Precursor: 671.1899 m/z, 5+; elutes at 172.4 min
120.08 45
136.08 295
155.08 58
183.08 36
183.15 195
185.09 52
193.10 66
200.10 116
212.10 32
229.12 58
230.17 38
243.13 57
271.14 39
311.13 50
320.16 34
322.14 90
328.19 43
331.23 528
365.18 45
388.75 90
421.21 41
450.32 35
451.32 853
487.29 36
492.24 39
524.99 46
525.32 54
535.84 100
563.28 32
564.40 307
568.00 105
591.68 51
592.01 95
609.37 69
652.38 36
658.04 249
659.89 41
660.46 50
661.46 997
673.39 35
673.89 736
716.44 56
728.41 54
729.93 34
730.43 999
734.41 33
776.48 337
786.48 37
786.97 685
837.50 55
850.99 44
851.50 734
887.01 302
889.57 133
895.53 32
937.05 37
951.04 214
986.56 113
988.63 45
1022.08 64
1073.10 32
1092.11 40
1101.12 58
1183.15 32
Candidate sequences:
  [TMTpro]-GIIRPGTAFELLEAQAATGYVIDPIK[TMTpro] (0.99)
Elemental formula: C142[13C]14H253N33[15N]4O43
Calculated mass: 3350.9099 Da
Mass error: +1.0 ppm
Matched intensity: 82%
Protein match: Plectin (PLEC, Q15149)
Species: Homo sapiens
Stretches of unproven order: G1-A8, T18-G19
Fragment ions: 451.32 = y1, 564.40 = y2, 661.46 = y3, 331.23 = y3++, 776.48 = y4, 388.75 = y4++, 889.57 = y5, 988.63 = y6, 535.84 = b8++, 609.37 = b9++, 673.89 = b10++, 730.43 = b11++, 786.97 = b12++, 851.50 = b13++, 887.01 = b14++, 951.04 = b15++, 986.56 = b16++, 1022.08 = b17++, 1101.12 = b19++, 1092.11 = b19-H2O++, 155.08 = int. PG, 200.10 = int. AQ, 229.12 = int. ID, 243.13 = int. EL, 271.14 = int. AQA, 320.16 = int. TAF, 322.14 = int. TGY, 328.19 = int. VID, 421.21 = int. TGYV, 120.08 = immonium F, 136.08 = immonium Y

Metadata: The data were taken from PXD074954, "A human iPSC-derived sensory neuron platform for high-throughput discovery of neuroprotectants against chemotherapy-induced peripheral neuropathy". Source species: Homo sapiens. Sample details: run type: fraction series; extract: Fe-NTA phosphopeptide enrichment; fraction: 1. Digestion was done with trypsin. The mass spectrometer used was Orbitrap Ascend, with HCD as the fragmentation method.